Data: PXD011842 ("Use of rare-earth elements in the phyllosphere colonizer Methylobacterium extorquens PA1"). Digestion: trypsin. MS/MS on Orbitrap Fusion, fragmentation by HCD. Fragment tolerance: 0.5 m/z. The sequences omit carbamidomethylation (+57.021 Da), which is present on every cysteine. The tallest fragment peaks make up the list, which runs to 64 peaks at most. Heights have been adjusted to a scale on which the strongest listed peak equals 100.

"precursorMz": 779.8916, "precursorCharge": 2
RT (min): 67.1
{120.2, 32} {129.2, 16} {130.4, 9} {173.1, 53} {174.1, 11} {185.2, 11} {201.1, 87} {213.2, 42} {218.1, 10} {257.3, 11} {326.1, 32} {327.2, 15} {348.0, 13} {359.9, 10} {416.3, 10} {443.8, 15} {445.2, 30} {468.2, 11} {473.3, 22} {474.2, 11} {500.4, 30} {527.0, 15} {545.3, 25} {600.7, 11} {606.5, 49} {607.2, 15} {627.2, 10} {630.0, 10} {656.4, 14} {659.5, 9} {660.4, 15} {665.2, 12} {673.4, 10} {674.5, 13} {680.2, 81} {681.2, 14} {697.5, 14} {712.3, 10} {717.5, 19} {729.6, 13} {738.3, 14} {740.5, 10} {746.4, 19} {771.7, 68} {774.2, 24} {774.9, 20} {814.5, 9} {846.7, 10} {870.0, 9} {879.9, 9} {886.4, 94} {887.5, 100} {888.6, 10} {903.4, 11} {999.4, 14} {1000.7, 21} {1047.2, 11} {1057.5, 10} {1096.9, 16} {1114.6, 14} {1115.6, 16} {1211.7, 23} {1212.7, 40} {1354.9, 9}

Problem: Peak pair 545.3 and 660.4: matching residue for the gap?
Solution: A residue mass of 115.0, that of aspartate (D), matches the observed gap of 115.1.

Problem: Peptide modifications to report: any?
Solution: No reportable modification.

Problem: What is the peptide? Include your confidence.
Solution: TVFPDLPEDEAVAR
Confidence in the match: almost certain
Alternatives: none

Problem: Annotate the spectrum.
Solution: y8 (886.4); b2 (201.1); y12 2+ (680.2); prec-NH3 2+ (771.7); a2 (173.1); y11 2+ (606.5); immonium F (120.2); y9 2+ (500.4); b4 (445.2); y5 (545.3); y8 2+ (443.8); y6 (660.4); y9 (999.4); y10 (1114.6); b3 (348.0); y13 2+ (729.6); y4 (416.3); b6 (673.4)